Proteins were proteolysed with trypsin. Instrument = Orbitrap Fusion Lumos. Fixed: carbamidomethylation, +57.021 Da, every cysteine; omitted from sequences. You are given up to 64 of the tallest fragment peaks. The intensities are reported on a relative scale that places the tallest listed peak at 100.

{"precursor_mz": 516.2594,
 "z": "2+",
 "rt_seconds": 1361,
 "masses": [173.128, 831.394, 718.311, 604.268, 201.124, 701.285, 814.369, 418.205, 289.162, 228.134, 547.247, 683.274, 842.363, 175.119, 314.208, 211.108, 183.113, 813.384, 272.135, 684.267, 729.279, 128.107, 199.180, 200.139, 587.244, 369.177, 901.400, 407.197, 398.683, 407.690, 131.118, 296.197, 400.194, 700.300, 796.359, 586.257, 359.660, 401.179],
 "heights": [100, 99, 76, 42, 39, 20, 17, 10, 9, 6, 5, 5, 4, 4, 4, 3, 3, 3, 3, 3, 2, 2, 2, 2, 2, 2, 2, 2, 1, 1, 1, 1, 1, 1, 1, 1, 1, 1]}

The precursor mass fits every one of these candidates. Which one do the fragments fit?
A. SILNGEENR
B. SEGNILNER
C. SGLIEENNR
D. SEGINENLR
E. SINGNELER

The answer is A. In terms of matched b and y ions, the counts are 10 for A, 2 for B, 2 for C, 1 for D and 3 for E.

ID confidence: confident, 99%
Explained peaks:
173.128  a2
175.119  y1
183.113  b2-H2O
200.139  LN-CO internal
201.124  b2
228.134  LN internal
272.135  y2-NH3
289.162  y2
296.197  b3-H2O
314.208  b3
359.660  y6^2+
400.194  y3-H2O
401.179  y3-NH3
407.197  y7-H2O^2+
407.690  y7-NH3^2+
418.205  y3
547.247  y4
586.257  y5-H2O
587.244  y5-NH3
604.268  y5
700.300  y6-H2O
701.285  y6-NH3
718.311  y6
813.384  y7-H2O
814.369  y7-NH3
831.394  y7